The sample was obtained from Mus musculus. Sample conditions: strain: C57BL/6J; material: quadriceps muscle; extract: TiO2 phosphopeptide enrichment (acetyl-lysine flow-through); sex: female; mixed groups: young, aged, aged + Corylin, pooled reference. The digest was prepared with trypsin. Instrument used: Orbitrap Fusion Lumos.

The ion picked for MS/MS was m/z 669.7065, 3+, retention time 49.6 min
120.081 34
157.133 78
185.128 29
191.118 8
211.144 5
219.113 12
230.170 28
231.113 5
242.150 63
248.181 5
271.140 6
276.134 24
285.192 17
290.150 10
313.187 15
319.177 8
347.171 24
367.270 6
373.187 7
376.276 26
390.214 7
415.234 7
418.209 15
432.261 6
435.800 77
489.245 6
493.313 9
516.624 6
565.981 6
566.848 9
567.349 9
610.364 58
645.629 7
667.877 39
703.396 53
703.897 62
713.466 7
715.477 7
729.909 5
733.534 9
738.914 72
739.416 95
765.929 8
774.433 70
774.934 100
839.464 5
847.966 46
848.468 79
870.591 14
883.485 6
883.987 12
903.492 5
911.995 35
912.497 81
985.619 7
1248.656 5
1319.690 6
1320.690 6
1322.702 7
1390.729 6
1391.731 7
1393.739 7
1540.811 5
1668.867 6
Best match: AIGAFAAADSFDHK(tmt)K(tmt)
Confidence in the match: firm
Elemental formula: C86[13C]8H145N21[15N]2O25; Precursor error: -0.7 ppm; Matched intensity: 83%; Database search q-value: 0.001; Protein match: Parvalbumin alpha (Pvalb, P32848); Residues: 15-29; Observed mass: 2006.098 Da; Residues the ladder does not order: A1-I2
Interpreted peaks:
120.081 34 Imm-F
157.133 78 a2
185.128 29 b2
191.118 8 int(AF-CO)
211.144 5 ?
219.113 12 int(AF)
230.170 28 whole tag
231.113 5 ?
242.150 63 b3
248.181 5 ?
271.140 6 ?
276.134 24 int(GAF)
285.192 17 a4
290.150 10 int(AFA)
313.187 15 b4
319.177 8 ?
347.171 24 int(GAFA)
367.270 6 y2++
373.187 7 ?
376.276 26 y1
390.214 7 ?
415.234 7 ?
418.209 15 ?
432.261 6 ?
435.800 77 y3++
489.245 6 ?
493.313 9 y4++
516.624 6 ?
565.981 6 ?
566.848 9 y5++
567.349 9 y5++ isotope
610.364 58 y6++
645.629 7 ?
667.877 39 y7++
703.396 53 y8++
703.897 62 y8++ isotope
713.466 7 ?
715.477 7 ?
729.909 5 y9-H2O++
733.534 9 y2
738.914 72 y9++
739.416 95 y9++ isotope
765.929 8 ?
774.433 70 y10++
774.934 100 y10++ isotope
839.464 5 ?
847.966 46 y11++
848.468 79 y11++ isotope
870.591 14 y3
883.485 6 y12++
883.987 12 y12++ isotope
903.492 5 ?
911.995 35 y13++
912.497 81 ?
985.619 7 y4
1248.656 5 ?
1319.690 6 ?
1320.690 6 ?
1322.702 7 ?
1390.729 6 ?
1391.731 7 ?
1393.739 7 ?
1540.811 5 ?
1668.867 6 ?